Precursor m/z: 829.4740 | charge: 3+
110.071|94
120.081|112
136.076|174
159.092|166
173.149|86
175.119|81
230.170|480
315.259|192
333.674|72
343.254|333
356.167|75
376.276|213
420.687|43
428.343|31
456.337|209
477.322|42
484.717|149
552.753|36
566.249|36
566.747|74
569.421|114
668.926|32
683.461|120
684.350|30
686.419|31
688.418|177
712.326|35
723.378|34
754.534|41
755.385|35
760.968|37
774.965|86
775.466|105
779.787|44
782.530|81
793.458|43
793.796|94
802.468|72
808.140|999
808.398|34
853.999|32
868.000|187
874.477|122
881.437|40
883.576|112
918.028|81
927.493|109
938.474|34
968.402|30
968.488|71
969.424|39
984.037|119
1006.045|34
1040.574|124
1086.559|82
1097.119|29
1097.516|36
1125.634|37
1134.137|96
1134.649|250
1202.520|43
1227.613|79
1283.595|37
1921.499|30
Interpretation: (tmt)-LLLNVTPTVRPDADQM(ox)TK(tmt)
ID confidence: 0.99
Modified residues: a TMT 6/10/11-plex tag on the N-terminus, oxidation on M16 and a TMT 6/10/11-plex tag on K18; Formula: C103[13C]8H190N26[15N]2O33S; Monoisotopic mass: 2485.3980 Da; Error: +0.9 ppm; Matched intensity: 56%; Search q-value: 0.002; Order taken from the database: P7-R10, P11-D12, A13-D14, Q15-M16
Assigned peaks: 230.170 = cleaved tag, 315.259 = a1, 343.254 = b1, 376.276 = y1, 428.343 = a2, 456.337 = b2, 477.322 = y2, 569.421 = b3, 668.926 = b10++, 683.461 = b4, 688.418 = y4-CH4SO, 754.534 = a5, 774.965 = b12++, 775.466 = b12++ isotope, 782.530 = b5, 808.140 = p-CH4SO+++, 868.000 = b14++, 874.477 = y6-CH4SO, 883.576 = b6, 938.474 = y6, 1086.559 = y8-CH4SO

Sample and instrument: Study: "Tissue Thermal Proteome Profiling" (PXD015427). The origin of the sample is Rattus norvegicus. Proteins were cut into peptides with trypsin. Instrument and fragmentation method: Q Exactive, HCD.